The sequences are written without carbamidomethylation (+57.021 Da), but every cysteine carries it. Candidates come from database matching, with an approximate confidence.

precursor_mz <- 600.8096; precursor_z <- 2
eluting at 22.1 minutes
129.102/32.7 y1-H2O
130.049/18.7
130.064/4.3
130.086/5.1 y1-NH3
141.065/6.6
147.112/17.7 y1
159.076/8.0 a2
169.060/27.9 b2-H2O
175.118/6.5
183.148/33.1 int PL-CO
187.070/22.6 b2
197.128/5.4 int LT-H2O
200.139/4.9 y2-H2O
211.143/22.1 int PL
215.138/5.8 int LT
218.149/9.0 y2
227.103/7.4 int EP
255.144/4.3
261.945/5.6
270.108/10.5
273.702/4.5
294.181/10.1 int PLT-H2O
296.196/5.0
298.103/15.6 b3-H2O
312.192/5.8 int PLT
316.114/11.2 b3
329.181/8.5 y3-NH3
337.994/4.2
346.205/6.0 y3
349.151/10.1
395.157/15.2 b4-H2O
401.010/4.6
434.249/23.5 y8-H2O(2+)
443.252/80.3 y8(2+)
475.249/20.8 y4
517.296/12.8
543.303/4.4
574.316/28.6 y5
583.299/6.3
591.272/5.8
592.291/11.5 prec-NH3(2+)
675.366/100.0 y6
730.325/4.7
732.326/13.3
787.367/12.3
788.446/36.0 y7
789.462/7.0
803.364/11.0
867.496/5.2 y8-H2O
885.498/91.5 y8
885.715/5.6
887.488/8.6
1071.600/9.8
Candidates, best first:
* EGEPLTVEQAK (prob. 99%)
Matched intensity: 78%
Organism: Caenorhabditis elegans
Observed mass: 1199.605 Da

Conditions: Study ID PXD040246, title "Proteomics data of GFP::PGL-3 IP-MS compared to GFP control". The sample was obtained from Caenorhabditis elegans. Digestion was done with trypsin. The peptide ions were fragmented by HCD; the mass spectrometer was Orbitrap Exploris 480.